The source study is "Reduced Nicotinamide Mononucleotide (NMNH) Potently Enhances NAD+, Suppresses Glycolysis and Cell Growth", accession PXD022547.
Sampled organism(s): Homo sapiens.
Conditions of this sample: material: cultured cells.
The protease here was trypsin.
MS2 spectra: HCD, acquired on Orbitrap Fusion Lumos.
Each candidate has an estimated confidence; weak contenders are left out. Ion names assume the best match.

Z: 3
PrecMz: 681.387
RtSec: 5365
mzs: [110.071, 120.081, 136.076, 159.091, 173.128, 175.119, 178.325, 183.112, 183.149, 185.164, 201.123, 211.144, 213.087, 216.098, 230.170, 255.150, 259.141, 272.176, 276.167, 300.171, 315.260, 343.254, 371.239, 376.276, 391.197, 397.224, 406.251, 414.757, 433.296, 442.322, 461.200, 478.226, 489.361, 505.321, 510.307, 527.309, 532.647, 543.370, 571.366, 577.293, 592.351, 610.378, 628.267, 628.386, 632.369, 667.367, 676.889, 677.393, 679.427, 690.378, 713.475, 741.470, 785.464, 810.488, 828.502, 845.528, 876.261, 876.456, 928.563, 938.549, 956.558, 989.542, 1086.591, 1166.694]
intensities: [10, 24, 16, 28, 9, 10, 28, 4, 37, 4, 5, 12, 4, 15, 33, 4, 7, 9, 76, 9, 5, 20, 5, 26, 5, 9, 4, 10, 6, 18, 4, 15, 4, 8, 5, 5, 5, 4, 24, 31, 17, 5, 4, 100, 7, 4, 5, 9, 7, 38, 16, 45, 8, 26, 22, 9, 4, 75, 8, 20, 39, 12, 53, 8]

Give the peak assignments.
y1 +R: 175.12
y2 +T: 276.17
y3 +D: 391.20
y4 +S: 478.23
y5 +V: 577.29
y6 +L: 690.38
y7 +W: 876.46
y8 +I: 989.54
y9 +P: 1086.59
b1 +(tmt)-I: 343.25
b2 +V: 442.32
b3 +E: 571.37
b4 +G: 628.39
b5 +I: 741.47
b6 +S: 828.50
b7 +Q: 956.56
b9 +PI: 1166.69
y2-NH3: 259.14
y4-NH3: 461.20
b4-H2O: 610.38
b6-H2O: 810.49
b7-H2O: 938.55
a1: 315.26
a3: 543.37
a5: 713.48
a7: 928.56
internal IS-CO: 173.13
internal IS-H2O: 183.11
internal PI-CO: 183.15
internal IS: 201.12
internal PI: 211.14
internal SQ: 216.10
internal IW-CO: 272.18
internal IW: 300.17
internal PIW: 397.22
internal PIWL: 510.31
Imm-W: 159.09
intact tag: 230.17

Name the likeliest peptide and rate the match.
(tmt)-IVEGISQPIWLVSDTR
Posterior probability: 0.99

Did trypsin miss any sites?
Missed cleavages: none.

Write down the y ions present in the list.
y1, y2, y3, y4, y5, y6, y7, y8 and y9.

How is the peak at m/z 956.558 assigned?
m/z 956.558 is identified as b7, representing the first 7 residues (IVEGISQ), charge 1+.